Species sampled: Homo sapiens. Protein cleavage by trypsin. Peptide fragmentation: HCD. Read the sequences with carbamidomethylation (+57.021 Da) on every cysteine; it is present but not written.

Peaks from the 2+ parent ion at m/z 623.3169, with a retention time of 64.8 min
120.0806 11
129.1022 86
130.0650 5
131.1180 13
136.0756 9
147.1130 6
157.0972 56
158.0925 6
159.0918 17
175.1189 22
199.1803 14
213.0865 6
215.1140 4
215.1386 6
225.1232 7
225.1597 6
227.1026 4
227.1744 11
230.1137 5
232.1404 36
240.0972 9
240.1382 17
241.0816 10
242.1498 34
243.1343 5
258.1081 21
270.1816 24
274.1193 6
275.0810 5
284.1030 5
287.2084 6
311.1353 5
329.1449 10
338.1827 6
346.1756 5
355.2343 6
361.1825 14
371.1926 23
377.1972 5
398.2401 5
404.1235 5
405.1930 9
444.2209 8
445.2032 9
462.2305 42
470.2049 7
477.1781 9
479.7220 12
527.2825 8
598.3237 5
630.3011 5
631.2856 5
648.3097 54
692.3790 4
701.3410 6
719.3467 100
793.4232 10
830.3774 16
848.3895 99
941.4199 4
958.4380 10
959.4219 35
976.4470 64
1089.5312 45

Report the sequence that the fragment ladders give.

Precursor m/z 623.3169, charge 2+, neutral mass 1244.619 Da.

y ions: C-terminus first, starting mass water plus a proton (19.018):
y1 175.1189: +156.1011 = R
y2 232.1404: +57.0215 = G
y3 361.1825: +129.0421 = E
y4 462.2305: +101.0480 = T
y5 648.3097: +186.0792 = W
y6 719.3467: +71.0370 = A
y7 848.3895: +129.0428 = E
y8 976.4470: +128.0575 = Q
y9 1089.5312: +113.0842 = L/I
Taking the last y ion from MH+ leaves 156.10 = possibly R, or G + V

Start at 1.007 (a proton) and follow the b series from the N-terminus:
b? 157.0972: +156.0899 = possibly R, or G + V
b? 270.1816: +113.0844 = L/I
b? 398.2401: +128.0585 = Q
b? 527.2825: +129.0424 = E
b? 598.3237: +71.0412 = A

These steps get as far as (156.0899 Da)LQEAWTEGR, leaving the gaps open. I and L are not distinguished.

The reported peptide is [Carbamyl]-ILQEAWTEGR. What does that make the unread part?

156.0899 Da is [Carbamyl]-I, whose residues add up to 156.090.
Total: 1244.615 Da calculated, 1244.619 Da from the precursor.

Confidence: confident
Explained peaks: [(129.1022, "a1"), (157.0972, "b1"), (158.0925, "y1-NH3"), (159.0918, "W immonium"), (175.1189, "y1"), (215.1140, "y2-NH3"), (230.1137, "internal-QE-CO"), (232.1404, "y2"), (240.0972, "internal-QE-H2O"), (242.1498, "internal-LQ"), (258.1081, "internal-QE"), (270.1816, "b2"), (311.1353, "internal-QEA-H2O"), (329.1449, "internal-QEA"), (361.1825, "y3"), (371.1926, "internal-LQE"), (398.2401, "b3"), (444.2209, "y4-H2O"), (445.2032, "y4-NH3"), (462.2305, "y4"), (479.7220, "y8-H2O(2+)"), (527.2825, "b4"), (598.3237, "b5"), (630.3011, "y5-H2O"), (631.2856, "y5-NH3"), (648.3097, "y5"), (701.3410, "y6-H2O"), (719.3467, "y6"), (830.3774, "y7-H2O"), (848.3895, "y7"), (958.4380, "y8-H2O"), (959.4219, "y8-NH3"), (976.4470, "y8"), (1089.5312, "y9")]